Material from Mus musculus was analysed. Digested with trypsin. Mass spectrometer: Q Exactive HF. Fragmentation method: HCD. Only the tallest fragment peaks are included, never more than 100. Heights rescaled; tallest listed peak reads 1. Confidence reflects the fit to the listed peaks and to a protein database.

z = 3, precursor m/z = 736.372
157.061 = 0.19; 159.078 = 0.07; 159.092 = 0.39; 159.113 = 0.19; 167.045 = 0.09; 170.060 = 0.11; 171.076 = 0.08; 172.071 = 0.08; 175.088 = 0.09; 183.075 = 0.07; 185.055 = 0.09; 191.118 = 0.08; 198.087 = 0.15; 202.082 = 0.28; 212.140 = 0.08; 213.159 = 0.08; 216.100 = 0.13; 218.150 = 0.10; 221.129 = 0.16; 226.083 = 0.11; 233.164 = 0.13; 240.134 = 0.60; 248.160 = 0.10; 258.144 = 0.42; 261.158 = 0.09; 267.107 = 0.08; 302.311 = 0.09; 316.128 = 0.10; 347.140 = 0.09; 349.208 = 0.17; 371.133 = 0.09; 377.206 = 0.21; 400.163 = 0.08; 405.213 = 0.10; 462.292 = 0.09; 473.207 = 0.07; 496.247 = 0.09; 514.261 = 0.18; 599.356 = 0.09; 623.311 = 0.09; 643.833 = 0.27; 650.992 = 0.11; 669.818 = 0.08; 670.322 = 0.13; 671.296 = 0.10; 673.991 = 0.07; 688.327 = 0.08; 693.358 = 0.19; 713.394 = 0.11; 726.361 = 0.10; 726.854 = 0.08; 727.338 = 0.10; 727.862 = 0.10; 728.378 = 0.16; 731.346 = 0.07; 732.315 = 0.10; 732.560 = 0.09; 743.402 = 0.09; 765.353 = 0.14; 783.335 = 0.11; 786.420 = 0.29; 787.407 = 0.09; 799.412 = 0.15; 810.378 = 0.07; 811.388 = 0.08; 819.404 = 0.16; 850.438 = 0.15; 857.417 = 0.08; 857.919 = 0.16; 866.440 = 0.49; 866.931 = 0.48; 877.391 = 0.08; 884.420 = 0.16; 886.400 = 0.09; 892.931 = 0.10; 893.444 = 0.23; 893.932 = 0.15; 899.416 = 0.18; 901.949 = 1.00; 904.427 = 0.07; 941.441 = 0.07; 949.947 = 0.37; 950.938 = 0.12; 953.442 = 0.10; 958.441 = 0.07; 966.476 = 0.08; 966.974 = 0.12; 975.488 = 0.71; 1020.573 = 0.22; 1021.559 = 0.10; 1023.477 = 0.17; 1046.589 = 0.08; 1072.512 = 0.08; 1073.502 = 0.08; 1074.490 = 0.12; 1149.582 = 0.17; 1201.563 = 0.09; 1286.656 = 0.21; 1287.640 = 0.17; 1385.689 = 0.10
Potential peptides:
* GSLFAC[Carbamidomethyl]SVVHEGLHNHLTTK	99%
Chemical formula: C96H151N29O29S
Share of listed intensity explained: 43%
Cleavages seen: 14 of 19
Measured neutral mass: 2206.094 Da
Interpreted peaks: int LF-28 233.16 | b3-18 240.13 | y2 248.16 | b3 258.14 | int LF 261.16 | int HE 267.11 | int C[Carbamidomethyl]SV 347.14 | y3 349.21 | b4 405.21 | y4 462.29 | y5 599.36 | y11^2 643.83 | b13-18^2 670.32 | y12^2 693.36 | y6 713.39 | y14^2 786.42 | y7 850.44 | y15-18^2 857.42 | y15-17^2 857.92 | y15^2 866.44 | y16-18^2 892.93 | y16-17^2 893.44 | y16^2 901.95 | y17-18^2 966.48 | y17-17^2 966.97 | y17^2 975.49 | y9 1020.57 | y10 1149.58 | y11 1286.66